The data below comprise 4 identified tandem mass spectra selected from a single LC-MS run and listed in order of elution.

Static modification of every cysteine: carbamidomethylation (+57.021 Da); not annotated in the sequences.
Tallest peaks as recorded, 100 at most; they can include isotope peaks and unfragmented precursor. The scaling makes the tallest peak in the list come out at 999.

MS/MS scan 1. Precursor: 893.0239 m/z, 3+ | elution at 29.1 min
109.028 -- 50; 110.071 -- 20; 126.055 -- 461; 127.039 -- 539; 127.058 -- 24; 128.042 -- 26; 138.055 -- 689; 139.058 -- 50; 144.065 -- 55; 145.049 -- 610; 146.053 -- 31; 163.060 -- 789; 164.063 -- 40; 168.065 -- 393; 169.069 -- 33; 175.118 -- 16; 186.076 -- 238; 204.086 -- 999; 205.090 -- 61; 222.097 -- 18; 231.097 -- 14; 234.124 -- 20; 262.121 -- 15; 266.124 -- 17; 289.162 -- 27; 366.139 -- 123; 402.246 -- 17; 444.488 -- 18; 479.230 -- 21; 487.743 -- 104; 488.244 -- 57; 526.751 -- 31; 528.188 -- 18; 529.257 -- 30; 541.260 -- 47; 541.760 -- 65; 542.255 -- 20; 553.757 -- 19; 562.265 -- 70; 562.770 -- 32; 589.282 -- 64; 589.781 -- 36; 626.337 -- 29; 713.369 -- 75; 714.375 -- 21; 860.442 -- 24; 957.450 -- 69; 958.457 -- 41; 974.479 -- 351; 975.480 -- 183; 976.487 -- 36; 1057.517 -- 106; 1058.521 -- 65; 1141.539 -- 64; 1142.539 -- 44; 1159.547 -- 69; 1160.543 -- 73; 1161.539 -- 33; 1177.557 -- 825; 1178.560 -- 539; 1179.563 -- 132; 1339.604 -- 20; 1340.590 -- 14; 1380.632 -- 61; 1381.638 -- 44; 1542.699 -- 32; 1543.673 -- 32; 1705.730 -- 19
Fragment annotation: 175.12 y1 +R, 289.16 y2 +N, 402.25 y3 +I, 626.34 y5 +SH, 713.37 y6 +S, 860.44 y7 +F, 262.12 b2 +NF, 234.12 a2, 138.06 ox HexNAc fragment, 144.07 ox HexNAc fragment, 168.07 ox HexNAc-2H2O, 186.08 ox HexNAc-H2O, 204.09 ox HexNAc, 366.14 ox HexHexNAc, 487.74 Y0^2+, 528.19 ox Hex2HexNAc, 589.28 Y1^2+, 974.48 Y0, 1177.56 Y1, 1380.63 Y2, 1542.70 Y3, 110.07 Imm-H, 139.06 ox HexNAc fragment M+1, 169.07 ox HexNAc-2H2O M+1, 205.09 ox HexNAc M+1, 488.24 Y0^2+ M+1, 589.78 Y1^2+ M+1, 714.38 y6 M+1, 975.48 Y0 M+1, 976.49 Y0 M+2, 1178.56 Y1 M+1, 1179.56 Y1 M+2, 1381.64 Y2 M+1
Possible peptides:
1. N[Glycan:HexNAc2Hex8]FSSHINR, 90%
Mods: an N-glycan of composition HexNAc2Hex8 on N1
Chemical formula: C105H169N17O63
Bonds covered: 6 of 7
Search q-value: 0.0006
Neutral mass: 2676.050 Da

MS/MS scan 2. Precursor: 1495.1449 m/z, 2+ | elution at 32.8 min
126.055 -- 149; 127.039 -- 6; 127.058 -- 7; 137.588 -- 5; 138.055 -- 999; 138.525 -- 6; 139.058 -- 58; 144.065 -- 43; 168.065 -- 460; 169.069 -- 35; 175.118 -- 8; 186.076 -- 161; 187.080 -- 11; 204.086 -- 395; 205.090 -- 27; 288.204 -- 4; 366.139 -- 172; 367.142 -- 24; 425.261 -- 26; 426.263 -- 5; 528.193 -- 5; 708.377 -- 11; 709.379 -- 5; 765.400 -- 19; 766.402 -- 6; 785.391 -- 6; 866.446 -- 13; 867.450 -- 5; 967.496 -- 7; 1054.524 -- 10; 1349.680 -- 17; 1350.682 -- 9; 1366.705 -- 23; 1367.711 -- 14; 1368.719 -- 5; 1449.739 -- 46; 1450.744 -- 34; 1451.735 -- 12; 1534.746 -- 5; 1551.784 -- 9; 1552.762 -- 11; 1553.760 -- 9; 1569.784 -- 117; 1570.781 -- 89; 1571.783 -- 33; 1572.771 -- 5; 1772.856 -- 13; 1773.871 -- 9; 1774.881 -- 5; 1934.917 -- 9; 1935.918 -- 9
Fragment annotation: 425.26 y3 +HLR, 708.38 y6 +PGE, 765.40 y7 +G, 866.45 y8 +T, 138.06 ox HexNAc fragment, 144.07 ox HexNAc fragment, 168.07 ox HexNAc-2H2O, 186.08 ox HexNAc-H2O, 204.09 ox HexNAc, 366.14 ox HexHexNAc, 1366.71 Y0, 1569.78 Y1, 1772.86 Y2, 139.06 ox HexNAc fragment M+1, 169.07 ox HexNAc-2H2O M+1, 187.08 ox HexNAc-H2O M+1, 205.09 ox HexNAc M+1, 367.14 ox HexHexNAc M+1, 426.26 y3 M+1, 709.38 y6 M+1, 766.40 y7 M+1, 867.45 y8 M+1, 1367.71 Y0 M+1, 1368.72 Y0 M+2, 1570.78 Y1 M+1, 1571.78 Y1 M+2, 1773.87 Y2 M+1, 1774.88 Y2 M+2
Possible peptides:
1. VVN[Glycan:HexNAc4Hex5]STTGPGEHLR, 90%
Mods: an N-glycan of composition HexNAc4Hex5 on N3
Chemical formula: C119H197N23O65
Bonds covered: 4 of 12
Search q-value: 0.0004
Neutral mass: 2988.275 Da

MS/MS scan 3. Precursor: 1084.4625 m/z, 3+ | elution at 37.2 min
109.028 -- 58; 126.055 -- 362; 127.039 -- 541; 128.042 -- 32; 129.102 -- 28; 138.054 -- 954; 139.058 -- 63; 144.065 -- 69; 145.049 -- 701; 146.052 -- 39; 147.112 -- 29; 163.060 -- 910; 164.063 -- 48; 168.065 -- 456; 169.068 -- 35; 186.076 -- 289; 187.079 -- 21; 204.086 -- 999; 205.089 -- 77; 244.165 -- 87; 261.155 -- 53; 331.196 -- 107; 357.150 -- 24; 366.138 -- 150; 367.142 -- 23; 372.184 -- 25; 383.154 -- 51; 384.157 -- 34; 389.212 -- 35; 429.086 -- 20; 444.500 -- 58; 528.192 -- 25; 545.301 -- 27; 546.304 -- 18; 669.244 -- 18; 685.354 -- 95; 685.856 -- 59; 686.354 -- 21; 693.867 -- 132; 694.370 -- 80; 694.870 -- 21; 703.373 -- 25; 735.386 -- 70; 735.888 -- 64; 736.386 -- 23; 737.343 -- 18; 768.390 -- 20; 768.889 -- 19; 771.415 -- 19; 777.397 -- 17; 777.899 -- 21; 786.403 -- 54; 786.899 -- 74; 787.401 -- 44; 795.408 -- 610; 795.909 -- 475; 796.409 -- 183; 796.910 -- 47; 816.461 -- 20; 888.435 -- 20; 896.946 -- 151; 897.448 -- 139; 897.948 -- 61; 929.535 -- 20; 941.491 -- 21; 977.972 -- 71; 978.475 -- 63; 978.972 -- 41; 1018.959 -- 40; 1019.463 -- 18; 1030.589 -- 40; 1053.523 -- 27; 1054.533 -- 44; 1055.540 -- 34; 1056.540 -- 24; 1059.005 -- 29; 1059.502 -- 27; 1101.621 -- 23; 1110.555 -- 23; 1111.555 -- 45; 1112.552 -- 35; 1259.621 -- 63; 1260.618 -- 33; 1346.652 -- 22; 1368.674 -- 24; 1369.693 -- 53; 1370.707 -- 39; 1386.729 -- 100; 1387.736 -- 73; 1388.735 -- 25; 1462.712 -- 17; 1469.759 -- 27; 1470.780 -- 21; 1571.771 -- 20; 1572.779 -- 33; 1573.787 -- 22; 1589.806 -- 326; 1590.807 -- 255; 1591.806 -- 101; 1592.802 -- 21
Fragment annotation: 147.11 y1 +K, 244.17 y2 +P, 331.20 y3 +S, 703.37 y6 +RTD, 816.46 y7 +L, 929.54 y8 +L, 1030.59 y9 +T, 1101.62 y10 +A, 357.15 b4, 129.10 y1-H2O, 685.35 y6-H2O, 138.05 ox HexNAc fragment, 144.07 ox HexNAc fragment, 168.07 ox HexNAc-2H2O, 186.08 ox HexNAc-H2O, 204.09 ox HexNAc, 366.14 ox HexHexNAc, 528.19 ox Hex2HexNAc, 693.87 Y0^2+, 795.41 Y1^2+, 896.95 Y2^2+, 977.97 Y3^2+, 1059.01 Y4^2+, 1386.73 Y0, 1589.81 Y1, 139.06 ox HexNAc fragment M+1, 169.07 ox HexNAc-2H2O M+1, 187.08 ox HexNAc-H2O M+1, 205.09 ox HexNAc M+1, 367.14 ox HexHexNAc M+1, 686.35 y6-H2O M+1, 694.37 Y0^2+ M+1, 694.87 Y0^2+ M+2, 795.91 Y1^2+ M+1, 796.41 Y1^2+ M+2, 796.91 Y1^2+ M+3, 897.45 Y2^2+ M+1, 897.95 Y2^2+ M+2, 978.48 Y3^2+ M+1, 978.97 Y3^2+ M+2, 1059.50 Y4^2+ M+1, 1387.74 Y0 M+1, 1388.74 Y0 M+2, 1590.81 Y1 M+1, 1591.81 Y1 M+2, 1592.80 Y1 M+3
Possible peptides:
1. NGN[Glycan:HexNAc2Hex9]ATLLRTDSPK, 90%
Mods: an N-glycan of composition HexNAc2Hex9 on N3
Chemical formula: C127H215N21O76
Bonds covered: 8 of 12
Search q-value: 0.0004
Neutral mass: 3250.366 Da

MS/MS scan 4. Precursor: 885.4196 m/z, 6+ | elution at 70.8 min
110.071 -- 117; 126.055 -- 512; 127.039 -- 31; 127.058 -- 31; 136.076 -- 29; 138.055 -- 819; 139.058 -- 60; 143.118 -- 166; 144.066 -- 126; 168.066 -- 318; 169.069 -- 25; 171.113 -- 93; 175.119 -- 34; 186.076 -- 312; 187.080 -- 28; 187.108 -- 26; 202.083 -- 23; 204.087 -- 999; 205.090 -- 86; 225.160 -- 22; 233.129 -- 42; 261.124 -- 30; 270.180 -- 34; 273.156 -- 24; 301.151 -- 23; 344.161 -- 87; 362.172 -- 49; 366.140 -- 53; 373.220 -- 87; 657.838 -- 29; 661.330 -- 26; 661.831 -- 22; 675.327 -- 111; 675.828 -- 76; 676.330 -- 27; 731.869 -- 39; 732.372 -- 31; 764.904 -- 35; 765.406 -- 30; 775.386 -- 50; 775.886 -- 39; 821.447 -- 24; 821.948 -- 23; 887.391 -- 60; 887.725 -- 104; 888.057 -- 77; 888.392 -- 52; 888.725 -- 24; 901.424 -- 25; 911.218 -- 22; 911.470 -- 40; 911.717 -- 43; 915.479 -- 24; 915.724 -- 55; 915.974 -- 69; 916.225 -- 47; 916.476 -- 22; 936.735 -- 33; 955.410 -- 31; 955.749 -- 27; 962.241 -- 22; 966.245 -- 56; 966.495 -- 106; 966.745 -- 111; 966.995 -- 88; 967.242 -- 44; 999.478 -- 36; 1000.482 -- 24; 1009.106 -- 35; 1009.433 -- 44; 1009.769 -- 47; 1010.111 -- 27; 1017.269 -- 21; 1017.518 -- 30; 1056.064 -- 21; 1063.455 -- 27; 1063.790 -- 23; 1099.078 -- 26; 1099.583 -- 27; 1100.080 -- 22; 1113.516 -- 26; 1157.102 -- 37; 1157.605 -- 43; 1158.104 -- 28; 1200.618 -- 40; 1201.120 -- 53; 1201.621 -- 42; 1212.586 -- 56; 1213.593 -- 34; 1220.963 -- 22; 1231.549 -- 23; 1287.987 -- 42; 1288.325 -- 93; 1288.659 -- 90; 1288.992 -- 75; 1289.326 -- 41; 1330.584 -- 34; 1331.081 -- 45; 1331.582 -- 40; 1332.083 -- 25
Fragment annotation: 175.12 y1 +R, 901.42 y8, 301.15 y8^3+, 657.84 y12^2+, 764.90 y14^2+ +TI, 821.45 y15^2+ +I, 1099.08 y21^2+, 999.48 b8, 1113.52 b9 +N, 1212.59 b10 +V, 675.33 b11^2+ +H, 731.87 b12^2+ +I, 775.39 b13^2+ +S, 138.06 ox HexNAc fragment, 144.07 ox HexNAc fragment, 168.07 ox HexNAc-2H2O, 186.08 ox HexNAc-H2O, 204.09 ox HexNAc, 366.14 ox HexHexNAc, 915.48 Y0^4+, 966.25 Y1^4+, 1287.99 Y1^3+, 202.08 internal SN, 270.18 internal IVG, 110.07 Imm-H, 136.08 Imm-Y, 139.06 ox HexNAc fragment M+1, 169.07 ox HexNAc-2H2O M+1, 187.08 ox HexNAc-H2O M+1, 205.09 ox HexNAc M+1, 675.83 b11^2+ M+1, 676.33 b11^2+ M+2, 732.37 b12^2+ M+1, 765.41 y14^2+ M+1, 775.89 b13^2+ M+1, 821.95 y15^2+ M+1, 915.72 Y0^4+ M+1, 915.97 Y0^4+ M+2, 916.23 Y0^4+ M+3, 966.50 Y1^4+ M+1, 966.75 Y1^4+ M+2, 967.00 Y1^4+ M+3, 1000.48 b8 M+1, 1099.58 y21^2+ M+1, 1100.08 y21^2+ M+2, 1213.59 b10 M+1, 1288.33 Y1^3+ M+1, 1288.66 Y1^3+ M+2, 1288.99 Y1^3+ M+3
Possible peptides:
1. IRDQELEDNVHISPNGSIITIVGTRPSNHGAYR, glycosylated (about 1648 Da of glycan, composition uncertain), taking the precursor as the M+1 isotope peak, 90%
Neutral mass: 5306.474 Da

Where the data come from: The sample comes from Mus musculus. Experimental condition: material: spleen. Cleavage enzyme: trypsin. Instrument for these spectra: LTQ Orbitrap Velos.